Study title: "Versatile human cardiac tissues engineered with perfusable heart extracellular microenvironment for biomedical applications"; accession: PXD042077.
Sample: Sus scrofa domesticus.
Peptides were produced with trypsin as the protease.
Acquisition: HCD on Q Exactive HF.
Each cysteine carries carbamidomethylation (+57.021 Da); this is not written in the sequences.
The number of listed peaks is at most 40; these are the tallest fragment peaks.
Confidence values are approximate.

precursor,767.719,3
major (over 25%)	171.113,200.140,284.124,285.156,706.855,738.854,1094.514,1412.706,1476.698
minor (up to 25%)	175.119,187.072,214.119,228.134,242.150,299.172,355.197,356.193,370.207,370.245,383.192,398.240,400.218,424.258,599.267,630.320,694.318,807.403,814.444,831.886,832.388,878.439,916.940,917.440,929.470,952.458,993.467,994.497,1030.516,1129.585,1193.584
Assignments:
y_1 175.119
y_5 694.318
y_6 807.403
y_7 878.439
y_8 993.467
y_9 1094.514
y_10 1193.584
y_13 1476.698
y_13^2 738.854
y_15^2 831.886
y_17^2 916.940
y_18^2 952.458
b_2 171.113
b_3 285.156
b_4 398.240
y_5-64 630.320
y_7-64 814.444
y_8-64 929.470
y_9-64 1030.516
y_10-64 1129.585
y_13-64 1412.706
y_13-64^2 706.855
a_4 370.245
internal GE 187.072
internal NI-28 200.140
internal VN 214.119
internal NI 228.134
internal IAG 242.150
internal GEP 284.124
internal NIA 299.172
internal NIAG 356.193
internal PGEV 383.192
internal PGEVTD 599.267
y_15^2 isotope 832.388
y_17^2 isotope 917.440
Candidate peptides: {"AVNIAGIGEPGEVTDAIEM[Oxidation]KDR": "high, 99%"}
PTMs: oxidation on M19; Calculated monoisotopic mass: 2300.1318 Da; Cleavages seen: 13 of 21; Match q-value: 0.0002; Observed mass: 2300.135 Da; Residues whose order the peaks leave open: A1-V2, G6-I7, G8-E9, P10-E12, E18-D21